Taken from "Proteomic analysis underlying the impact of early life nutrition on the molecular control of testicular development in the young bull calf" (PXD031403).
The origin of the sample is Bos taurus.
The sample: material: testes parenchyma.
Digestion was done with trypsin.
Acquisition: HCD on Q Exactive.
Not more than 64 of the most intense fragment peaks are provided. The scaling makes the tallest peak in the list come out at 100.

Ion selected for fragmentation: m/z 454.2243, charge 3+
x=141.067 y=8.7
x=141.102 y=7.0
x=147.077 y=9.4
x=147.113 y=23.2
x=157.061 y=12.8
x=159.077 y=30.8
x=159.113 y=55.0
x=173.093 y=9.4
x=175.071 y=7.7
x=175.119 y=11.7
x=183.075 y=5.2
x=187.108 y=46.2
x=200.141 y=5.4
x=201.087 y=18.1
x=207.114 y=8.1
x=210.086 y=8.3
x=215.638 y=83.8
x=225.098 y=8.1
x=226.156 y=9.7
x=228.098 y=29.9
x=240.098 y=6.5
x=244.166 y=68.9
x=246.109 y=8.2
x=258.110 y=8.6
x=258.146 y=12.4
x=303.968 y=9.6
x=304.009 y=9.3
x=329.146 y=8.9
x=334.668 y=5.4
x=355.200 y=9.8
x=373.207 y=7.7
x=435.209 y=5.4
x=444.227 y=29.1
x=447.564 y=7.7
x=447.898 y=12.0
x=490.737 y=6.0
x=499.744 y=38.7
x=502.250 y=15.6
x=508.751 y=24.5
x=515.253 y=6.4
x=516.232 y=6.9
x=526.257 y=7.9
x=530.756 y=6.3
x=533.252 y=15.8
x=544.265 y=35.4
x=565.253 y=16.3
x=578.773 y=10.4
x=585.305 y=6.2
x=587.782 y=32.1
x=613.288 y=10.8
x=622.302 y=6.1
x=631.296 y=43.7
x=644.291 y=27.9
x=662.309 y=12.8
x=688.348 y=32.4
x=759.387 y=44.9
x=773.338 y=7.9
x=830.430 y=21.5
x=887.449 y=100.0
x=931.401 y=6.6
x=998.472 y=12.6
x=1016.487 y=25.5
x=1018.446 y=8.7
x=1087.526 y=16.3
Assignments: y1+ +K 147.113; y2+ +P 244.166; y3+ +E 373.207; y4+ +E 502.250; y5+ +K[Carboxymethyl] 688.348; y6+ +A 759.387; y7+ +A 830.430; y8+ +G 887.449; y8++ 444.227; y9+ +E 1016.487; y9++ 508.751; y10+ +A 1087.526; y10++ 544.265; y11++ +S 587.782; y12++ +S 631.296; b2+ +VS 187.108; y2-H2O+ 226.156; y3-H2O+ 355.200; y9-H2O+ 998.472; y9-H2O++ 499.744; y11-H2O++ 578.773; y12-H2O++ 622.302; a2+ 159.113; int(SA-H2O) 141.067; int(SS-CO) 147.077; int(SS-H2O) 157.061; int(SA) 159.077; int(AE-CO) 173.093; int(SS) 175.071; int(AE-H2O) 183.075; int(AE) 201.087; int(SSA-H2O) 228.098; int(AEG-H2O) 240.098; int(SSA) 246.109; int(AEG) 258.110; int(AK[Carboxymethyl]) 258.146; int(AEGA) 329.146; int(AK[Carboxymethyl]EE) 516.232
Shortlist:
* VSSAEGAAK[Carboxymethyl]EEPK 75%
* something unlisted 25%